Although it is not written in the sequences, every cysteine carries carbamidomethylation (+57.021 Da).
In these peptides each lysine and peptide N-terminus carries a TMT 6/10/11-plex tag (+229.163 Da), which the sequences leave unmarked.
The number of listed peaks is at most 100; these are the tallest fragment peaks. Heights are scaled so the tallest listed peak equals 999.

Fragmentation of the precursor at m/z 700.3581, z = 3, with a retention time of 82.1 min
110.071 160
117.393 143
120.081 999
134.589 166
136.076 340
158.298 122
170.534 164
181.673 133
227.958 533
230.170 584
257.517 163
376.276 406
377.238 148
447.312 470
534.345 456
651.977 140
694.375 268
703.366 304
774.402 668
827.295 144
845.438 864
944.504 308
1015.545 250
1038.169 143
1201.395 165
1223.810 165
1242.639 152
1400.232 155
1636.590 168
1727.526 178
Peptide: FYYAAVAFENCSAK (confidence 99%)
Modifications: only the fixed ones; Molecular formula: C92[13C]8H145N19[15N]2O26S; Precursor mass error: -3.6 ppm; Cleavages seen: 10 of 13; Protein: RE70333p (cg1316, Q9VZE4); Precursor neutral mass: 2098.052 Da
Peak identities: 120.081 is immonium F | 136.076 is immonium Y | 230.170 is cleaved tag | 376.276 is y1 | 377.238 is b1 | 447.312 is y2 | 534.345 is y3 | 694.375 is y4 | 703.366 is b3 | 774.402 is b4 | 845.438 is b5 | 944.504 is b6 | 1015.545 is b7

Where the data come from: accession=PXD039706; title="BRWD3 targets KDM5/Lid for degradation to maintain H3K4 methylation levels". Organism of origin: Drosophila melanogaster. The protease here was trypsin. Acquisition details: instrument Orbitrap Fusion, fragmentation HCD.